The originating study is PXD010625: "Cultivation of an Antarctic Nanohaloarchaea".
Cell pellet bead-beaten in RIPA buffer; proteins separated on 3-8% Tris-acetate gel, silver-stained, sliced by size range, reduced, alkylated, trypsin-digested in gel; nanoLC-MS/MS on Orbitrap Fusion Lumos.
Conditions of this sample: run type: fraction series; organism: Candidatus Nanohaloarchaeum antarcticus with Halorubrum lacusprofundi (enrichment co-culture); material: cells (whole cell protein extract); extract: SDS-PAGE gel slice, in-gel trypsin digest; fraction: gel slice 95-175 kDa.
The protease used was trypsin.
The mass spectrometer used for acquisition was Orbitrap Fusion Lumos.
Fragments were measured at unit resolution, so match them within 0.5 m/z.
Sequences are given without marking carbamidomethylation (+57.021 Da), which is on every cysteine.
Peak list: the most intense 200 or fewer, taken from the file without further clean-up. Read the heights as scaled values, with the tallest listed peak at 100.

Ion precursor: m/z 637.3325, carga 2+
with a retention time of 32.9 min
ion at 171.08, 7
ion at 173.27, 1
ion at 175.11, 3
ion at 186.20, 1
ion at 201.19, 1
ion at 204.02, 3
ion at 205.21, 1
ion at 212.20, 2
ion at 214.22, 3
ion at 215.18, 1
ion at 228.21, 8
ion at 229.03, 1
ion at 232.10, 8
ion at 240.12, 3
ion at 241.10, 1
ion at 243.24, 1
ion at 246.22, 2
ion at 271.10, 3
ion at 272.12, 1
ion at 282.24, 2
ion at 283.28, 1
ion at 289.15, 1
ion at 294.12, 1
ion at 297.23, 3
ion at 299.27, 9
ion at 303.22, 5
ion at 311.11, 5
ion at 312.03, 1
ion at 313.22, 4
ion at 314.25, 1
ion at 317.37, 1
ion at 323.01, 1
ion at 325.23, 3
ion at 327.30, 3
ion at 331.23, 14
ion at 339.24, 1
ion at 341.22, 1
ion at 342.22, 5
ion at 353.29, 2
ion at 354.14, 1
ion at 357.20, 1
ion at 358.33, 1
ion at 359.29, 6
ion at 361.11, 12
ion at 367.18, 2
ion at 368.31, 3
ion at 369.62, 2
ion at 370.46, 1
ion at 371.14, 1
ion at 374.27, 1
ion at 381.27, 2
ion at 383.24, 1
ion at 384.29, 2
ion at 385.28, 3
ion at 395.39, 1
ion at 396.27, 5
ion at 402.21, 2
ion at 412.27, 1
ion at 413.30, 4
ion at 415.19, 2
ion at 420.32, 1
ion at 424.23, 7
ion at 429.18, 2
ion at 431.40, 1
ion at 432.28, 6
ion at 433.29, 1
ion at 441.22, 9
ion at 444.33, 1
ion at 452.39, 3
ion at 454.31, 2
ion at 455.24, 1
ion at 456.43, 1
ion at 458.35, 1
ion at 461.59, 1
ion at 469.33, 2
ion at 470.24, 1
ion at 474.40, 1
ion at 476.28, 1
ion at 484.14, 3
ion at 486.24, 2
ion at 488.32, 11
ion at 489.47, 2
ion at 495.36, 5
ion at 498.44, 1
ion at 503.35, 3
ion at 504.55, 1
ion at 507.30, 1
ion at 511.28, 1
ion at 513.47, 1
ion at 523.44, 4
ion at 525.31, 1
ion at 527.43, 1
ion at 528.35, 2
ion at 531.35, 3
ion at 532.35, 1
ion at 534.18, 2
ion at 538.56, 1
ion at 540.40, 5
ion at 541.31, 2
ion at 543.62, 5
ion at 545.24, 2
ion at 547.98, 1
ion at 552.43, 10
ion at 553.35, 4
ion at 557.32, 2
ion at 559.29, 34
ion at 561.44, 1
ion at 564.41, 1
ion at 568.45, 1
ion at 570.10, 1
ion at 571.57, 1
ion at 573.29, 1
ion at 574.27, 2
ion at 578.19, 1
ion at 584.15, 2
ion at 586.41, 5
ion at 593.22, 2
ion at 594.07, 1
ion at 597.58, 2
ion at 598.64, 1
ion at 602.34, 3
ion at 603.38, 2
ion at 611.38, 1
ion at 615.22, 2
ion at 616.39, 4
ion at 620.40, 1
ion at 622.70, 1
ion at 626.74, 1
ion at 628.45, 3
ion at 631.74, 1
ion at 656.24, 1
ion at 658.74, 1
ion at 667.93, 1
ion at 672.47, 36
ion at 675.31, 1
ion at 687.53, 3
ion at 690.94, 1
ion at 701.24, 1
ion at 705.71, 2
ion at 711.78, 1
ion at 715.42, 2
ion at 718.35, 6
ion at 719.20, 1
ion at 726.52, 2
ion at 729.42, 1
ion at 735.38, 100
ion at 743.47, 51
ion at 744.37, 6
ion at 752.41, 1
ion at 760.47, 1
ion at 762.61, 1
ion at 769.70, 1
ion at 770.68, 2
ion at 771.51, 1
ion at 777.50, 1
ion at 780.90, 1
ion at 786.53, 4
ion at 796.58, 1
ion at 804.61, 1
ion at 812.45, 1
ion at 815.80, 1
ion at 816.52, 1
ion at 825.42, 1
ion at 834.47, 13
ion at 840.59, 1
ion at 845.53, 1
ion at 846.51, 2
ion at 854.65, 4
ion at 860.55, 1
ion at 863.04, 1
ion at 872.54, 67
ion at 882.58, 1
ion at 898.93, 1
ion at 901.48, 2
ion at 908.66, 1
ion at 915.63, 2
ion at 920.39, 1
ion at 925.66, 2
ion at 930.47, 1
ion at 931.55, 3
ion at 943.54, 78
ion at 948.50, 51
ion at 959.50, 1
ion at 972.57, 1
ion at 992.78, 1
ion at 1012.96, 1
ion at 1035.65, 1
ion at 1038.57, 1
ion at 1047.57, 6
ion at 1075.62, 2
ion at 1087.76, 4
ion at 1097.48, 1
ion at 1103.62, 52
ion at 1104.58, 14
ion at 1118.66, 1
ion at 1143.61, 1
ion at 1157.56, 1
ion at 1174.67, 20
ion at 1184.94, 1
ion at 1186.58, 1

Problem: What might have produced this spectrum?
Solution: VACAEALAELAR
Confidence: confident, 99%

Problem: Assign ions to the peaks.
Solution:
y1	175.11
y3	359.29
y4	488.32
y5	559.29
y6	672.47
y7	743.47
y8	872.54
y9	943.54
y10	1103.62
y10++	552.43
y11	1174.67
b2	171.08
b3	331.23
b5	531.35
b6	602.34
b8	786.53
y2-H2O	228.21
y3-NH3	342.22
b3-H2O	313.22
a3	303.22
a5	503.35
p-H2O++	628.45
y4 isotope	489.47
b5 isotope	532.35
y7 isotope	744.37
y10 isotope	1104.58

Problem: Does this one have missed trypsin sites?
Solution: Zero.

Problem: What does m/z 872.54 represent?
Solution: Ion y8 is the peak at m/z 872.54: the last 8 residues (EALAELAR), charge 1+.

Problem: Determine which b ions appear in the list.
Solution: b2, b3, b5, b6 and b8.